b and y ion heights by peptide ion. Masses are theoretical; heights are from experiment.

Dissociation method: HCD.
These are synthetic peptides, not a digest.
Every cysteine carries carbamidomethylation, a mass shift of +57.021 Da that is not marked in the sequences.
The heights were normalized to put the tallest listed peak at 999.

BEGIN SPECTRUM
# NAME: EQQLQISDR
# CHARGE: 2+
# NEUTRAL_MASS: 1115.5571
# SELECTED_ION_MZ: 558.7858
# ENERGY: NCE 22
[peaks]
175.119  55 (y(1))
258.108  203 (b(2))
290.146  118 (y(2))
309.664  9 (y(5)^2+)
366.206  9 (y(6)^2+)
377.178  967 (y(3))
386.167  102 (b(3))
430.235  198 (y(7)^2+)
490.262  839 (y(4))
494.265  46 (y(8)^2+)
499.251  65 (b(4))
618.321  999 (y(5))
627.310  55 (b(5))
731.405  543 (y(6))
740.394  57 (b(6))
827.426  6 (b(7))
859.463  559 (y(7))
END SPECTRUM

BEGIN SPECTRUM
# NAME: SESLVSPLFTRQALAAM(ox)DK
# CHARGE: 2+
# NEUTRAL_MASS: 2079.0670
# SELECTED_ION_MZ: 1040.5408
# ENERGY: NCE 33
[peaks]
147.113  202 (y(1))
217.082  417 (b(2))
262.140  432 (y(2))
304.114  999 (b(3))
409.175  397 (y(3))
417.198  628 (b(4))
480.212  356 (y(4))
516.266  228 (b(5))
551.249  347 (y(5))
603.298  139 (b(6))
664.333  125 (y(6))
700.351  35 (b(7))
739.395  342 (y(13)^2+)
782.911  422 (y(14)^2+)
813.435  35 (b(8))
832.445  154 (y(15)^2+)
932.503  201 (y(17)^2+)
1019.530  41 (y(9))
1120.578  134 (y(10))
1217.652  102 (b(11))
1416.748  108 (b(13))
1477.783  403 (y(13))
1529.832  175 (b(14))
1564.815  308 (y(14))
1600.869  176 (b(15))
1663.884  106 (y(15))
1671.906  55 (b(16))
END SPECTRUM

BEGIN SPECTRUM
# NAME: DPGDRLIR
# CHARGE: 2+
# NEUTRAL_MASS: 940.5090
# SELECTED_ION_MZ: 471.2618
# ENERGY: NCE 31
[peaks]
175.119  39 (y(1))
213.087  1 (b(2))
270.108  1 (b(3))
279.198  48 (y(4)^2+)
288.203  3 (y(2))
336.711  2 (y(5)^2+)
365.222  7 (y(6)^2+)
401.287  6 (y(3))
413.748  999 (y(7)^2+)
557.388  1 (y(4))
654.321  1 (b(6))
767.405  4 (b(7))
END SPECTRUM

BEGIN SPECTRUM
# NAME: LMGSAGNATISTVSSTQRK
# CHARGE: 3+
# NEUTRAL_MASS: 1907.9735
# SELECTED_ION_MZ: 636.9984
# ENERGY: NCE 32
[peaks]
147.113  375 (y(1))
245.132  245 (b(2))
310.180  104 (y(5)^2+)
604.336  140 (y(11)^2+)
639.854  162 (y(12)^2+)
696.876  215 (y(13)^2+)
706.384  585 (y(6))
725.386  375 (y(14)^2+)
760.905  193 (y(15)^2+)
804.421  238 (y(16)^2+)
805.453  165 (y(7))
832.932  999 (y(17)^2+)
898.452  252 (y(18)^2+)
906.500  244 (y(8))
993.532  923 (y(9))
1106.616  341 (y(10))
1207.664  345 (y(11))
1278.701  216 (y(12))
END SPECTRUM

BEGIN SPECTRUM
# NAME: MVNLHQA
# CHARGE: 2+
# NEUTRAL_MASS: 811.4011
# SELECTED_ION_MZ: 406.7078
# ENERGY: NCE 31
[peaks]
218.114  215 (y(2))
231.116  244 (b(2))
345.159  82 (b(3))
355.172  999 (y(3))
468.257  156 (y(4))
582.299  507 (y(5))
681.368  350 (y(6))
END SPECTRUM

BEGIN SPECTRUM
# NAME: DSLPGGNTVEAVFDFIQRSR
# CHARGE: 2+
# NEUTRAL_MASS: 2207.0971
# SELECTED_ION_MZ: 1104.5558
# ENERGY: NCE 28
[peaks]
175.119  42 (y(1))
262.151  12 (y(2))
546.311  7 (y(4))
619.836  61 (y(10)^2+)
684.357  6 (y(11)^2+)
733.891  13 (y(12)^2+)
806.463  384 (y(6))
841.405  27 (b(9))
869.947  9 (y(15)^2+)
921.490  23 (y(7))
946.984  125 (y(17)^2+)
970.448  31 (b(10))
1003.526  32 (y(18)^2+)
1017.500  7 (b(19)^2+)
1041.485  11 (b(11))
1047.042  999 (y(19)^2+)
1140.553  28 (b(12))
1238.664  49 (y(10))
1402.649  48 (b(14))
END SPECTRUM

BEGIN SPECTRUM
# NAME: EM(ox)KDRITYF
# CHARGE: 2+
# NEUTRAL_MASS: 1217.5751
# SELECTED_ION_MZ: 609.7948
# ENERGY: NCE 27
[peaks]
166.086  509 (y(1))
277.085  248 (b(2))
329.150  999 (y(2))
430.197  115 (y(3))
445.724  227 (b(7)^2+)
471.756  202 (y(7)^2+)
527.255  777 (b(8)^2+)
545.273  545 (y(8)^2+)
676.308  76 (b(5))
699.382  251 (y(5))
789.392  230 (b(6))
814.409  554 (y(6))
890.440  479 (b(7))
942.504  934 (y(7))
1053.503  236 (b(8))
END SPECTRUM

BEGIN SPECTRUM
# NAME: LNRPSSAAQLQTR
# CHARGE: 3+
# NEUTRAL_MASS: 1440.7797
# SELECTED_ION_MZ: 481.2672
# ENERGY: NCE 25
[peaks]
175.119  54 (y(1))
192.621  2 (b(3)^2+)
202.616  21 (y(3)^2+)
228.134  25 (b(2))
259.158  86 (y(4)^2+)
276.167  160 (y(2))
284.664  10 (b(5)^2+)
323.188  90 (y(5)^2+)
328.180  45 (b(6)^2+)
358.706  83 (y(6)^2+)
363.698  336 (b(7)^2+)
384.235  68 (b(3))
394.225  12 (y(7)^2+)
399.217  466 (b(8)^2+)
404.225  651 (y(3))
437.741  5 (y(8)^2+)
463.246  308 (b(9)^2+)
481.257  181 (y(9)^2+)
517.309  999 (y(4))
519.788  88 (b(10)^2+)
529.783  25 (y(10)^2+)
568.320  38 (b(5))
583.817  12 (b(11)^2+)
607.834  75 (y(11)^2+)
634.341  7 (b(12)^2+)
645.368  578 (y(5))
655.352  142 (b(6))
664.855  202 (y(12)^2+)
716.405  201 (y(6))
726.389  448 (b(7))
787.442  25 (y(7))
797.426  294 (b(8))
874.474  5 (y(8))
925.485  168 (b(9))
961.506  2 (y(9))
1038.569  14 (b(10))
END SPECTRUM